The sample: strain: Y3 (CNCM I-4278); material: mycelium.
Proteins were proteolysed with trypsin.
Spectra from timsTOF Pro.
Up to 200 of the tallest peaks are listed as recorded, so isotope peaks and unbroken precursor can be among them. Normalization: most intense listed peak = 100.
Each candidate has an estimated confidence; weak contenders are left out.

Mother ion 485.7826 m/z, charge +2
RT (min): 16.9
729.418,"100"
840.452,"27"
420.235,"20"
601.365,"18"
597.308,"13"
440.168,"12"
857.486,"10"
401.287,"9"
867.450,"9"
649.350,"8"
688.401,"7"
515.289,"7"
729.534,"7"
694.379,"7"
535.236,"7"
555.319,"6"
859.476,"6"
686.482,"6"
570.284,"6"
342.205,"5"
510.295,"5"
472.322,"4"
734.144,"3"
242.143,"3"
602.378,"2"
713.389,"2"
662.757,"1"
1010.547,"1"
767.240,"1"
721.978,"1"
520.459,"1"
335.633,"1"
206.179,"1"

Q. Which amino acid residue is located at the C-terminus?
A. The residue is arginine (R).

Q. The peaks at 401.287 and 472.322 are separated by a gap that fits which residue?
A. Delta = 71.035; match: alanine (A) (residue mass 71.037).

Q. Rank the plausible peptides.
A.
1. LQQEALLR (high)
2. LQQEALIR (very low)
Mass alone cannot separate the I and L versions.

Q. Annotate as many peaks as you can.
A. y3 = 401.287, y7-H2O^2 = 420.235, y4 = 472.322, b5 = 570.284, y5 = 601.365, y6 = 729.418, y7-NH3 = 840.452, y7 = 857.486

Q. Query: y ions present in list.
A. y3, y4, y5, y6 and y7.

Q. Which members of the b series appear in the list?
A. b5.